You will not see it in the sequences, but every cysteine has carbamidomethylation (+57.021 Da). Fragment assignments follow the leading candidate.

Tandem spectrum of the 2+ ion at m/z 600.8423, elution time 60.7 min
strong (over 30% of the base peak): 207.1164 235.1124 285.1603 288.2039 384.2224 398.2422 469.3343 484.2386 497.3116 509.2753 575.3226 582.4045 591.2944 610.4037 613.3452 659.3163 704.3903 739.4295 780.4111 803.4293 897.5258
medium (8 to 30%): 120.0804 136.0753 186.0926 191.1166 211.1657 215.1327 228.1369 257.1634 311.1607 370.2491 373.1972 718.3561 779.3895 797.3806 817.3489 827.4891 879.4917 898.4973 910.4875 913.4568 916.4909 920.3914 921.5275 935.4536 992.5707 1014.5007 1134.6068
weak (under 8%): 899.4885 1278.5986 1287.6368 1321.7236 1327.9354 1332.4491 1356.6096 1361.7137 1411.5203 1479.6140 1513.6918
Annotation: y6 591.29, y7 704.39, y8 803.43, b3 186.09, b4 285.16, b5 398.24, b6 497.31, b7 610.40, b8 739.43, b10 897.53, y9-18 898.50, b10-18 879.49, b11-18 992.57, a4 257.16, a5 370.25, a7 582.40, int(GAV) 228.14, y9-18 isotope 899.49
Interpretation: GGAVIVLEGTLTA [confident]
Modifications: none
Formula: C53H93N13O18
Calculated mass: 1199.6762 Da
Precursor error: -5.1 ppm
Share of listed intensity explained: 45%
Cleavages seen: 7 of 12
Observed mass: 1199.670 Da

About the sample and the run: Digestion enzyme: trypsin.